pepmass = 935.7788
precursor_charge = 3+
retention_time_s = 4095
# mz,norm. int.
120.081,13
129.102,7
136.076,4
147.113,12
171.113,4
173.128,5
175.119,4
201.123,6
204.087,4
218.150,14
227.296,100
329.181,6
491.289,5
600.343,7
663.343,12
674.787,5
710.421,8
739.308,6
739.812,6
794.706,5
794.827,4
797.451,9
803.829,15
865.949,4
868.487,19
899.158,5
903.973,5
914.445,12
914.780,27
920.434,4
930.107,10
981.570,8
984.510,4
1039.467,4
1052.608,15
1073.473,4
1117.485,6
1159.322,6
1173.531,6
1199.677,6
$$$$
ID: LSDVDRDGM[+15.9949]LDDEEFALASHLIEAK
Confidence: near certain, 99%
Formula: C119H189N31O45S
Backbone bonds with an ion: 12 of 24
Source protein: EH domain-containing protein 2 (EHD2, Q9NZN4)
Protein positions: 492-516
Organism: Homo sapiens
Observed mass: 2804.315 Da
Stretches of unproven order: L1-S2, D3-D12, H20-L21, I22-E23
Peaks accounted for: 147.113 = y1+; 218.150 = y2+; 710.421 = y6+; 797.451 = y7+; 868.487 = y8+; 981.570 = y9+; 491.289 = y9++; 1052.608 = y10+; 1199.677 = y11+; 600.343 = y11++; 201.123 = b2+; 674.787 = b12++; 739.308 = b13++; 803.829 = b14++; 1173.531 = b21++; 129.102 = y1-H2O+; 329.181 = y3-H2O+; 794.827 = b14-H2O++; 173.128 = a2+; 914.445 = prec-CH4SO+++; 930.107 = prec-NH3+++; 120.081 = F immonium; 739.812 = b13++ isotope; 914.780 = prec-CH4SO+++ isotope

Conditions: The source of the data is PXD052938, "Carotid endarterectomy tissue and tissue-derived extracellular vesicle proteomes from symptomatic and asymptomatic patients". The sample is from Homo sapiens. Protein cleavage by trypsin. How were the spectra acquired? On Orbitrap Exploris 480, using HCD.